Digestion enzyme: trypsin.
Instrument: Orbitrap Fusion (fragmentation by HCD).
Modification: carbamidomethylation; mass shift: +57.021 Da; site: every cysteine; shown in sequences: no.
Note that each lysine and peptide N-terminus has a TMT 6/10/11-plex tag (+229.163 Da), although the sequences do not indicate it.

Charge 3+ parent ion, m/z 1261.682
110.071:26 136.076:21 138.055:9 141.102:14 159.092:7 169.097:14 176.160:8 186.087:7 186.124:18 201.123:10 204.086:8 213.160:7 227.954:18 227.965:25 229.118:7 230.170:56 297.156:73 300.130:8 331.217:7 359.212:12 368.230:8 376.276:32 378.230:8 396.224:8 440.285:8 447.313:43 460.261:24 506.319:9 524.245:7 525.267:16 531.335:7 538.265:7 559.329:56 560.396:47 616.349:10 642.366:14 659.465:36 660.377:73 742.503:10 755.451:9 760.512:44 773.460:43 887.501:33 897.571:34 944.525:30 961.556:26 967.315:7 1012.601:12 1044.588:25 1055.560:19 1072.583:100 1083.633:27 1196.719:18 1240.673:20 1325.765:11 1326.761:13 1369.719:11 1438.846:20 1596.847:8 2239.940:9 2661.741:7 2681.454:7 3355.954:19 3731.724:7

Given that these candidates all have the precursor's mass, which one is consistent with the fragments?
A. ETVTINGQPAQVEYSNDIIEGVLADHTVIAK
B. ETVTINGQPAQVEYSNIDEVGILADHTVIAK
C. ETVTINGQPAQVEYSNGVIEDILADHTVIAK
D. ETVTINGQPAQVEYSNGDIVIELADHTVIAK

D (ETVTINGQPAQVEYSNGDIVIELADHTVIAK). Looking at matched b and y ions, we get 19 for A, 19 for B, 19 for C and 21 for D.

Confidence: confident
Identified fragments: 376.276 is y1, 447.313 is y2, 560.396 is y3, 659.465 is y4, 760.512 is y5, 897.571 is y6, 1012.601 is y7, 1083.633 is y8, 1196.719 is y9, 1325.765 is y10, 1438.846 is y11, 359.212 is b1, 460.261 is b2, 559.329 is b3, 660.377 is b4, 773.460 is b5, 887.501 is b6, 944.525 is b7, 1072.583 is b8, 1240.673 is b10, 1596.847 is b13, 742.503 is y5-H2O, 440.285 is y6-H2O++, 642.366 is b4-H2O, 755.451 is b5-H2O, 1055.560 is b8-NH3, 331.217 is a1, 531.335 is a3, 1044.588 is a8, 141.102 is int PA-CO, 169.097 is int PA, 186.087 is int GQ, 201.123 is int TV, 213.160 is int IV, 229.118 is int VE, 297.156 is int QPA, 300.130 is int NGQ, 396.224 is int PAQV, 525.267 is int PAQVE, 110.071 is H immonium, 136.076 is Y immonium, 230.170 is intact tag, 1326.761 is y10 M+1